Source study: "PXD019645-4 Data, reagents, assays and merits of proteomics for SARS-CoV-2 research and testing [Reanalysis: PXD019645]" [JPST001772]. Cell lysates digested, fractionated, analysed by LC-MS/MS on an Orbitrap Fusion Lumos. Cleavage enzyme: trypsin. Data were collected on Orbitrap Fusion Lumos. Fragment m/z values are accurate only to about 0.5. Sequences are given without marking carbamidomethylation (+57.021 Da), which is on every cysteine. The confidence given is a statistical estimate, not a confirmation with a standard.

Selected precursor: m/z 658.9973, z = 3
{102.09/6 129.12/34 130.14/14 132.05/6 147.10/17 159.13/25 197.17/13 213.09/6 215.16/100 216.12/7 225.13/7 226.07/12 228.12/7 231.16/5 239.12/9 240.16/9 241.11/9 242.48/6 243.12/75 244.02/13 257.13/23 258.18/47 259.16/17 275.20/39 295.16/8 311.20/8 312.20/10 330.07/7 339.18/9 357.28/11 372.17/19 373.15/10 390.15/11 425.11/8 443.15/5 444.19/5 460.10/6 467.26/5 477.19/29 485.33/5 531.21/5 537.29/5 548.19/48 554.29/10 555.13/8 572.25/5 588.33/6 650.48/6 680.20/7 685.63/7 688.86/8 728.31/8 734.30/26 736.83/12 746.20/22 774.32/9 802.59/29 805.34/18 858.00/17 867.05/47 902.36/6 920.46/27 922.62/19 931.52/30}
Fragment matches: y1 +K = 147.10 | y2 +Q = 275.20 | y3 +D = 390.15 | y4 +S = 477.19 | y4²⁺ = 239.12 | y5 +A = 548.19 | y6 +W = 734.30 | y7 +A = 805.34 | y8 +D = 920.46 | y12²⁺ = 688.86 | y13²⁺ +N = 746.20 | y14²⁺ +L = 802.59 | y15²⁺ +E = 867.05 | y16²⁺ +E = 931.52 | b2 +IE = 243.12 | b3 +E = 372.17 | b4 +L = 485.33 | y1-H2O = 129.12 | y2-H2O = 257.13 | y5-NH3 = 531.21 | y8-H2O = 902.36 | y13-H2O²⁺ = 736.83 | y15-H2O²⁺ = 858.00 | y16-H2O²⁺ = 922.62 | b2-H2O = 225.13 | b4-H2O = 467.26 | a2 = 215.16 | imm. W = 159.13
Peptide call: IEELNQSLKDAWASDQK, secure, 99%
Precursor mass error: +0.3 ppm
Measured neutral mass: 1973.970 Da